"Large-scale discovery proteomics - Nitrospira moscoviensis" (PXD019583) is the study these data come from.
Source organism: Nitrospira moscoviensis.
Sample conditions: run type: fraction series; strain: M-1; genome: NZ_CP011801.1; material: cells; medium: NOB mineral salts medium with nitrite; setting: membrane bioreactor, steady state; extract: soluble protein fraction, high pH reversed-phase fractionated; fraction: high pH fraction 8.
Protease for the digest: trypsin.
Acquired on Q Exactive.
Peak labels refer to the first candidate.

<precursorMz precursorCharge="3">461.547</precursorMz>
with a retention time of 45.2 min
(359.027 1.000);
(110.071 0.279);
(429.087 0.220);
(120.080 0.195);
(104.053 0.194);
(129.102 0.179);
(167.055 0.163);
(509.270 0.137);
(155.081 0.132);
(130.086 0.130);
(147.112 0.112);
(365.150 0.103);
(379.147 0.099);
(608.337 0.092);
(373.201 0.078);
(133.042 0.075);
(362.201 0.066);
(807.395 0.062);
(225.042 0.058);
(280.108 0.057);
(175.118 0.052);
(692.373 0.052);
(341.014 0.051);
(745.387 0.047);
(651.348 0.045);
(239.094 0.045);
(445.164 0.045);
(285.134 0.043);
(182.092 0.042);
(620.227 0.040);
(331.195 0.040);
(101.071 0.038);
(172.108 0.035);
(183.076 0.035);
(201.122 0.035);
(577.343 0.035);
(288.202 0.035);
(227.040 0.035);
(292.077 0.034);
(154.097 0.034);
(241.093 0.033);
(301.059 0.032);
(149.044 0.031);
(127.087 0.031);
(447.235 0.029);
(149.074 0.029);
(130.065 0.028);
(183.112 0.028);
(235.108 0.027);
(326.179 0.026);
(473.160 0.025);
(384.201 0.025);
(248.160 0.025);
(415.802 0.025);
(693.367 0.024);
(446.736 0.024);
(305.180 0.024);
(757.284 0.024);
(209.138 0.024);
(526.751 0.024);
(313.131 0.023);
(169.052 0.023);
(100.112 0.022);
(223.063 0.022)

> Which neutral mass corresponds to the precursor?
(m/z − 1.00728) × 3 = 1381.619 Da.

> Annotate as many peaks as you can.
- y1 +K, 147.112
- y2 +T, 248.160
- y3 +G, 305.180
- y4 +G, 362.201
- y5 +F, 509.270
- y6 +V, 608.337
- y7^2+ +H, 373.201
- y8^2+ +F, 446.736
- y9^2+ +C[+57.0215], 526.751
- y1-H2O, 129.102
- y1-NH3, 130.086
- b2-H2O, 182.092
- b2-NH3, 183.076
- b3-H2O, 313.131
- b4-H2O, 473.160
- b5-H2O, 620.227
- b6-H2O, 757.284
- b6-H2O^2+, 379.147
- a1, 101.071
- a2, 172.108
- internal FHV, 384.201
- internal C[+57.0215]FH, 445.164
- M immonium, 104.053
- H immonium, 110.071
- F immonium, 120.080
- C(cam) immonium, 133.042

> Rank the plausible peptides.
QAMC[+57.0215]FHVFGGTK
Match confidence: very strong, 99%

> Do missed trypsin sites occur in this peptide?
No.

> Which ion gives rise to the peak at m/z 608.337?
m/z 608.337 = y6; the last 6 residues (VFGGTK), charge 1+.